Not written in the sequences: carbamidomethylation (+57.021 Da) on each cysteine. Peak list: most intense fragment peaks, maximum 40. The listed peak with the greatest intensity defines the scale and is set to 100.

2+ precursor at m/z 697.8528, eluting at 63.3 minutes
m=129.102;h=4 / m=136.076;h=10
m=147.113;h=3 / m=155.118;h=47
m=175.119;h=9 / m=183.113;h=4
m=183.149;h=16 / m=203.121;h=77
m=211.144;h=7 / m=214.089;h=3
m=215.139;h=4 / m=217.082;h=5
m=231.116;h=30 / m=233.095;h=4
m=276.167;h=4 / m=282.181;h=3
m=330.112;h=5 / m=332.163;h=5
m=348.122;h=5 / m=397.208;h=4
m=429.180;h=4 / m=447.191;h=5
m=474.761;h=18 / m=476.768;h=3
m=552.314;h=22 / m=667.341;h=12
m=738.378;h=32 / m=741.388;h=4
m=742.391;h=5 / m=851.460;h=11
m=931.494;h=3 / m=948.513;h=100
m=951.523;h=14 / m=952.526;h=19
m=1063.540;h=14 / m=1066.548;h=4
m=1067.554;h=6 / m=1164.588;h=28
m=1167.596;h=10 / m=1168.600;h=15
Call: VMTDPIADYLTR [fair, 70%]; alternatively MVTDPIADYLTR [speculative, 25%]
Different peptides fit this precursor.
Neutral mass: 1393.691 Da
What each peak is (best match):
ion	m/z
y1 +R	175.119
y2 +T	276.167
y4 +YL	552.314
y5 +D	667.341
y6 +A	738.378
y7 +I	851.460
y8 +P	948.513
y8(2+)	474.761
y9 +D	1063.540
y10 +T	1164.588
b2 +VM	231.116
b3 +T	332.163
b4 +D	447.191
y8-NH3	931.494
b4-H2O	429.180
a2	203.121
internal PI-CO	183.149
internal PI	211.144
internal LT	215.139
internal TD	217.082
internal MT	233.095
internal PIA	282.181
internal MTD-H2O	330.112
internal MTD	348.122
internal DPIA	397.208
imm(Y)	136.076

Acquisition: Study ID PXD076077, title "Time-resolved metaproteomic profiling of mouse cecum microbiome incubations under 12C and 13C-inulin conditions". The peptides come from proteins digested with trypsin. The mass spectrometer used was Orbitrap Fusion, with HCD as the fragmentation method.